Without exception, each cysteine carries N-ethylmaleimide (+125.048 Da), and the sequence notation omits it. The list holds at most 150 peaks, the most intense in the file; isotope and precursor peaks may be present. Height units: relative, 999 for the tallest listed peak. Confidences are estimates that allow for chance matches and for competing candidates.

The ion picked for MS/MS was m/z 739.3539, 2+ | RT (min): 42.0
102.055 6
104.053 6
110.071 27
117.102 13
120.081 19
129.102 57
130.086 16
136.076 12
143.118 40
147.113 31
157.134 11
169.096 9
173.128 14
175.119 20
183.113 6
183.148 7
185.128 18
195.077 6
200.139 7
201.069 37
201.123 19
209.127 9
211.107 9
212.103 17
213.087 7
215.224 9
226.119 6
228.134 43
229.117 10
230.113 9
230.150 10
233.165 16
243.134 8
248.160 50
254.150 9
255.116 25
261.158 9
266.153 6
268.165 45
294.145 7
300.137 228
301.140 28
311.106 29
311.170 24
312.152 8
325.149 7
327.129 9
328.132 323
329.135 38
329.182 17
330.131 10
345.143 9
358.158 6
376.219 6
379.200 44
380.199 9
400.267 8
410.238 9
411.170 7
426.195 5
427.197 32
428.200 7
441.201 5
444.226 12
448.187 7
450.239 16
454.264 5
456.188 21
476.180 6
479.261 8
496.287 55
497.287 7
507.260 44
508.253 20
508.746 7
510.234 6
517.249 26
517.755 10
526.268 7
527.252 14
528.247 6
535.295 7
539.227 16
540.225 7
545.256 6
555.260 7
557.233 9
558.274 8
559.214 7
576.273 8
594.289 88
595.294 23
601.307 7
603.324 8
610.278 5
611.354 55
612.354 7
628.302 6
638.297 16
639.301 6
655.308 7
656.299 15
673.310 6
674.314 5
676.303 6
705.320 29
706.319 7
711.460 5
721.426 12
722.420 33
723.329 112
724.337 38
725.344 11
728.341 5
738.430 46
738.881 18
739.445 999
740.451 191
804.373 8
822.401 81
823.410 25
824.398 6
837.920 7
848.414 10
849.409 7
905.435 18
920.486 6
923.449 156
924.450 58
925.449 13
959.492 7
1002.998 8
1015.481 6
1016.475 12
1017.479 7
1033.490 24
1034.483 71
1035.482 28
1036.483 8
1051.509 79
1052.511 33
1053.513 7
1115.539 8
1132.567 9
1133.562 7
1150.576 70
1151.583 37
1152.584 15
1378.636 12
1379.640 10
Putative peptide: VCVQTVESGAMTK
Assignment confidence: 99%
Other possibilities: none
Mods: only the fixed ones; Elemental formula: C61H104N16O22S2; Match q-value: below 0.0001; Neutral mass: 1476.693 Da; Residues the ladder does not order: none
Fragment ions: 102.06 (imm(E)), 104.05 (imm(M)), 129.10 (y1-H2O), 130.09 (y1-NH3), 147.11 (y1), 173.13 (int(TV-CO)), 183.11 (int(TV-H2O)), 200.14 (int(VQ-CO)), 201.12 (int(TV)), 211.11 (int(VE-H2O)), 212.10 (int(QT-H2O)), 228.13 (int(VQ)), 229.12 (int(VE)), 230.11 (int(QT)), 230.15 (y2-H2O), 248.16 (y2), 300.14 (a2), 301.14 (a2 13C), 311.17 (int(VQT-H2O)), 328.13 (b2), 329.14 (b2 13C), 329.18 (int(VQT)), 345.14 (int(ESGA)), 379.20 (y3), 427.20 (b3), 428.20 (b3 13C), 450.24 (y4), 456.19 (int(CVQ)), 507.26 (y5), 517.25 (y10-H2O^2), 517.76 (y10-H2O^2 13C), 555.26 (b4), 576.27 (y6-H2O), 594.29 (y6), 595.29 (y6 13C), 638.30 (b5-H2O), 639.30 (b5-H2O 13C), 656.30 (b5), 705.32 (y7-H2O), 706.32 (y7-H2O 13C), 723.33 (y7), 724.34 (y7 13C), 725.34 (y7 13C2), 822.40 (y8), 823.41 (y8 13C), 905.44 (y9-H2O), 923.45 (y9), 924.45 (y9 13C), 925.45 (y9 13C2), 1033.49 (y10-H2O), 1034.48 (y10-NH3), 1035.48 (y10-NH3 13C), 1036.48 (y10-NH3 13C2), 1051.51 (y10), 1052.51 (y10 13C), 1053.51 (y10 13C2), 1132.57 (y11-H2O), 1133.56 (y11-H2O 13C), 1150.58 (y11), 1151.58 (y11 13C), 1152.58 (y11 13C2), 1378.64 (y12), 1379.64 (y12 13C)

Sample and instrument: This one is from Rattus norvegicus. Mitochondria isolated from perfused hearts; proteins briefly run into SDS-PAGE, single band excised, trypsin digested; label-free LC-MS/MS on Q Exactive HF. Conditions of this sample: material: cardiac mitochondria; treatment: ex vivo ischemia-reperfusion; medium: hyperglycemic Krebs-Henseleit buffer. The proteins underwent trypsin digestion. Analysis was carried out on Q Exactive HF.